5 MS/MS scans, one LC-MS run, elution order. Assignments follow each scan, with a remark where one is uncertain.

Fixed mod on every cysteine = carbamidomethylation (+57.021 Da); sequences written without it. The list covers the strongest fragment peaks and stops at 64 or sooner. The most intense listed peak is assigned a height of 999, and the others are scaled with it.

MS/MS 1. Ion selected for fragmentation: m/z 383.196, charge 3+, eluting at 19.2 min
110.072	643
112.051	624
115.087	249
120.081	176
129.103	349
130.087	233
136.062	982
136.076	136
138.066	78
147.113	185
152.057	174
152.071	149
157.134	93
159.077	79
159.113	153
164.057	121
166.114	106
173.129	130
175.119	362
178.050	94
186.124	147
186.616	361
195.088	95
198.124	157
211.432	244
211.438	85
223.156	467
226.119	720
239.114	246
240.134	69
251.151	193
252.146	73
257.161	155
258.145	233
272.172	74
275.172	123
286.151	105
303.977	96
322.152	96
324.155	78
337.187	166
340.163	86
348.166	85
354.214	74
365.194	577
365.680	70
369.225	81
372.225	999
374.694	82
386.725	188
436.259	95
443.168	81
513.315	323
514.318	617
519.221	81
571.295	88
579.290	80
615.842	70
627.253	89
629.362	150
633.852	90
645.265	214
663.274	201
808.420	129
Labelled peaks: -
Putative peptide: unidentified

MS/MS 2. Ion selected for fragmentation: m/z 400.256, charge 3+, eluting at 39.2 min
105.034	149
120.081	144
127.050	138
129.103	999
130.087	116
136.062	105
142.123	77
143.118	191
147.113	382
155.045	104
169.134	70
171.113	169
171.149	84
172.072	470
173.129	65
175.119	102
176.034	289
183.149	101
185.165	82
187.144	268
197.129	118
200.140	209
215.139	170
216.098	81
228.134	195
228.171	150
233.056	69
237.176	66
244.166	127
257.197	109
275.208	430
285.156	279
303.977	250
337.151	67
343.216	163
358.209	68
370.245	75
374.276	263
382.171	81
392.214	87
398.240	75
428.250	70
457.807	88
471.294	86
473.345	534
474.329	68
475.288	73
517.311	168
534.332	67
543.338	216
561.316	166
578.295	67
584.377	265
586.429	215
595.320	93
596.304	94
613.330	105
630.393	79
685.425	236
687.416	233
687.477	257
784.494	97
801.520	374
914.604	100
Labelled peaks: 147.113 [y1 +K], 275.208 [y2 +K], 374.276 [y3 +V], 473.345 [y4 +V], 237.176 [y4^2], 586.429 [y5 +L], 687.477 [y6 +T], 801.520 [y7 +N], 914.604 [y8 +L], 457.807 [y8^2], 543.338 [y10^2 +GN], 171.113 [b2 +IG], 285.156 [b3 +N], 398.240 [b4 +L], 613.330 [b6 +NT], 129.103 [y1-18], 130.087 [y1-17], 257.197 [y2-18], 784.494 [y7-17], 534.332 [y10-18^2], 595.320 [b6-18], 596.304 [b6-17], 143.118 [a2], 370.245 [a4], 428.250 [NTLV internal]
Putative peptide: IGNLNTLVVKK (99%)

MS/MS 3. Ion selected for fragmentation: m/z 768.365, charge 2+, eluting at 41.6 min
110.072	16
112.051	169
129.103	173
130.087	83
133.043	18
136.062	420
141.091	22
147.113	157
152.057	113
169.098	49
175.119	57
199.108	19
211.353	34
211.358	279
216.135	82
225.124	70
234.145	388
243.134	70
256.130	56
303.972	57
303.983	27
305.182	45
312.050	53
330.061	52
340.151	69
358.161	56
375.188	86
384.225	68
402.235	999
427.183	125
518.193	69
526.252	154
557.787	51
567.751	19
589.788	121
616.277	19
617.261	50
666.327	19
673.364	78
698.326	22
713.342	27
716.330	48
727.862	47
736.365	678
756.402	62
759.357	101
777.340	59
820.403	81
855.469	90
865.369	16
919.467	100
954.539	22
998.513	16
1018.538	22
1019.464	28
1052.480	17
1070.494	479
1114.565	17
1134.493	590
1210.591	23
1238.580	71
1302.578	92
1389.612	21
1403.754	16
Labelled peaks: 147.113 [y1 +K], 234.145 [y2 +S], 305.182 [y3 +A], 402.235 [y4 +P], 673.364 [y6 +RD], 820.403 [y7 +M[Oxidation]], 919.467 [y8 +V], 1018.538 [y9 +V], 589.788 [y10^2 +C], 243.134 [b2 +[Formyl]-LT], 358.161 [b3 +D], 518.193 [b4 +C], 617.261 [b5 +V], 716.330 [b6 +V], 1019.464 [b8 +M[Oxidation]R], 1134.493 [b9 +D], 567.751 [b9^2], 616.277 [b10^2 +P], 1302.578 [b11 +A], 1389.612 [b12 +S], 129.103 [y1-18], 130.087 [y1-17], 216.135 [y2-18], 384.225 [y4-18], 756.402 [y7-64], 855.469 [y8-64], 954.539 [y9-64], 1114.565 [y10-64], 557.787 [y10-64^2], 225.124 [b2-18], 340.151 [b3-18], 698.326 [b6-18], 1070.494 [b9-64], 1238.580 [b11-64], 736.365 [prec-64^2], 759.357 [prec-18^2], 169.098 [PA internal], 256.130 [PAS internal], 133.043 [C(cam) immonium]
Putative peptide: [Formyl]-LTDCVVM[Oxidation]RDPASK (90%)

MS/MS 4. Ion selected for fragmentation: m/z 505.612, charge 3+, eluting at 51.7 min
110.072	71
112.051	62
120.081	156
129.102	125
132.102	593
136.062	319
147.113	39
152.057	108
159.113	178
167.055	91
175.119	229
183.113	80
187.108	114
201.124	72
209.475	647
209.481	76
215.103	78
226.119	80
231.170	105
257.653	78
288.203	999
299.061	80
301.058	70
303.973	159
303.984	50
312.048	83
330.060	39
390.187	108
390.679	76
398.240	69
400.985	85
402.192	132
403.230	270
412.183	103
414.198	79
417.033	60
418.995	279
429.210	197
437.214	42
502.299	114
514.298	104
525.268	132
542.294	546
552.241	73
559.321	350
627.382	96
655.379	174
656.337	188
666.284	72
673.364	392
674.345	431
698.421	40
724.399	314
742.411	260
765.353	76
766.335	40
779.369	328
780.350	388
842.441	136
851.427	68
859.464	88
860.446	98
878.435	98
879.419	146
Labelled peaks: 175.119 [y1 +R], 288.203 [y2 +L], 403.230 [y3 +D], 502.299 [y4 +V], 559.321 [y5 +G], 674.345 [y6 +N[Deamidated]], 860.446 [y8 +SV], 429.210 [b4], 542.294 [b5 +I], 655.379 [b6 +L], 742.411 [b7 +S], 656.337 [y6-18], 842.441 [y8-18], 412.183 [b4-17], 525.268 [b5-17], 724.399 [b7-18], 514.298 [a5], 627.382 [a6], 159.113 [SV-28 internal], 183.113 [LS-18 internal], 187.108 [SV internal], 201.124 [LS internal], 215.103 [VN[Deamidated] internal], 414.198 [GDQI internal]
Putative peptide: KGDQILSVN[Deamidated]GVDLR (90%)

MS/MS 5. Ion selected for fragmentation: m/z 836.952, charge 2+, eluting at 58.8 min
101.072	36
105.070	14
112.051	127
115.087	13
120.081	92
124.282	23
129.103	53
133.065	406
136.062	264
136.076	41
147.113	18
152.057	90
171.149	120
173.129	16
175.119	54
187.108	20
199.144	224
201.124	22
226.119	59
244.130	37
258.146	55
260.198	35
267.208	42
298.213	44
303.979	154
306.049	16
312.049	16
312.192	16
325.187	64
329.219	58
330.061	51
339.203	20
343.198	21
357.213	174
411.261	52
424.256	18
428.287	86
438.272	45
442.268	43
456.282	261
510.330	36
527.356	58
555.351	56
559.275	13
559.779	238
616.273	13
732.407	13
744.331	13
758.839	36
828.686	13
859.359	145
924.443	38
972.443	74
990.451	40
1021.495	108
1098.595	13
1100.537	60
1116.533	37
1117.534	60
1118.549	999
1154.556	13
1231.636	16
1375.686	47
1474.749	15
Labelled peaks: 147.113 [y1 +K], 260.198 [y2 +L], 924.443 [y8], 1021.495 [y9 +P], 1118.549 [y10 +P], 559.779 [y10^2], 1231.636 [y11 +L], 1375.686 [y13 +SG], 1474.749 [y14 +V], 199.144 [b2 +VV], 298.213 [b3 +V], 442.268 [b5 +SG], 555.351 [b6 +L], 129.103 [y1-18], 357.213 [y3-18], 1100.537 [y10-18], 424.256 [b5-18], 171.149 [a2], 527.356 [a6], 187.108 [VS internal], 226.119 [VSG-18 internal], 244.130 [VSG internal], 258.146 [SGL internal], 343.198 [VVSG internal], 616.273 [PPSGSW[Trp->Kynurenin] internal], 101.072 [Q immonium]
Putative peptide: VVVSGLPPSGSW[Trp->Kynurenin]QDLK (80%)

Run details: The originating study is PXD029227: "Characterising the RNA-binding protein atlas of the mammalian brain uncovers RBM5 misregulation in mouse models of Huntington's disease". The sample was obtained from Mus musculus. The sample: material: brain hemisphere dissociated cells; genotype: wild type (R6/2 littermate); treatment: UV cross-linked (254 nm); extract: oligo(dT) pull-down of RNA-bound peptides; method: Q Exactive HF, C18 nanoLC, DDA. The protein sample was treated with trypsin for digestion. Fragmentation was carried out by HCD.